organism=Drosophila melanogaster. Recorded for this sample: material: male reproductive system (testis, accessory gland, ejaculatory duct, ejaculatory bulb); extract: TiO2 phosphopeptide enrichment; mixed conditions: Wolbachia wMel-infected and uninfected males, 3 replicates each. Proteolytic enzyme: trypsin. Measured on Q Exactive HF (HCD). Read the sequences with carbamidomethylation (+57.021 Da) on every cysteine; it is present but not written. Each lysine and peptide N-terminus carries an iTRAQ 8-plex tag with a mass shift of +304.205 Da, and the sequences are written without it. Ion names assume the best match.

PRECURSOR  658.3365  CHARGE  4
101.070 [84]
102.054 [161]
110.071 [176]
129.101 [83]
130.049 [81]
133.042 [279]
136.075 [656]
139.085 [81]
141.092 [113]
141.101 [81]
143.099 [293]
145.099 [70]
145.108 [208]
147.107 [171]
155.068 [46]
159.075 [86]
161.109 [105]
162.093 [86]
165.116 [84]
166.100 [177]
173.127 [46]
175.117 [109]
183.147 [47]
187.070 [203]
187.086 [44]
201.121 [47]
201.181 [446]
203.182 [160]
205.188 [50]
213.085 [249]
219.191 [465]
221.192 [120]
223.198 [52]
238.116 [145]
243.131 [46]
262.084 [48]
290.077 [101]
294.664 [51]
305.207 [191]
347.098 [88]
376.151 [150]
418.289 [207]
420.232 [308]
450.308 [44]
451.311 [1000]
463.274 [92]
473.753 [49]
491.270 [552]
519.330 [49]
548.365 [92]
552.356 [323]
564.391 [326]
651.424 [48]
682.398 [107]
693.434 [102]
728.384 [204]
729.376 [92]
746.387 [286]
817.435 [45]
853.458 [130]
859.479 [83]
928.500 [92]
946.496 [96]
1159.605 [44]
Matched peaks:
| m/z | ion |
|---|---|
| 102.054 | Imm-E |
| 133.042 | Imm-C(cam) |
| 305.207 | whole tag |
| 347.098 | int(CGE) |
| 420.232 | b1 |
| 451.311 | y1 |
| 463.274 | a2 |
| 491.270 | b2 |
| 564.391 | y2 |
| 693.434 | y3 |
| 728.384 | b5-H2O |
| 746.387 | b5 |
| 853.458 | y4 |
| 859.479 | b6 |
| 928.500 | b7-H2O |
| 946.496 | b7 |
Matches:
1. DAPASLSSCGEGELVCEIK, good
PTMs: only the fixed ones; Formula: C96[13C]14H184N28[15N]2O39S2; Calculated mass: 2629.3189 Da; Matched intensity: 39%; Bonds covered: 9 of 18; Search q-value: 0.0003; Order not shown by the fragments: P3-S5, S8-V15